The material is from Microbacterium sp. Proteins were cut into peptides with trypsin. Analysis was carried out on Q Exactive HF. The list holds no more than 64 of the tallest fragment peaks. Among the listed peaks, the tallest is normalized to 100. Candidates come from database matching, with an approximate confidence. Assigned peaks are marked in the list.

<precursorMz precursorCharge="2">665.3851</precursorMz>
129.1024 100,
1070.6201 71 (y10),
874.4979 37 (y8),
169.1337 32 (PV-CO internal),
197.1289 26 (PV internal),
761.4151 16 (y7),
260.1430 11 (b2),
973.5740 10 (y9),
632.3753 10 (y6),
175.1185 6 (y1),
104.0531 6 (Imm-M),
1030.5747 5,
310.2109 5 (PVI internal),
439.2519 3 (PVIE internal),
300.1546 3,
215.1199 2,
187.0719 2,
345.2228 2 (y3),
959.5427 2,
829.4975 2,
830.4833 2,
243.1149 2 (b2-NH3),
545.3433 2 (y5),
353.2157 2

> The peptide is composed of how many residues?
It contains 12 residues.

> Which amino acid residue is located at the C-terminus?
R = arginine.

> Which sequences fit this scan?
MKPVIESTVGIR
Certainty: 0.99

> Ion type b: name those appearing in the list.
b2.

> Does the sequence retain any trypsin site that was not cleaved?
The peptide contains none.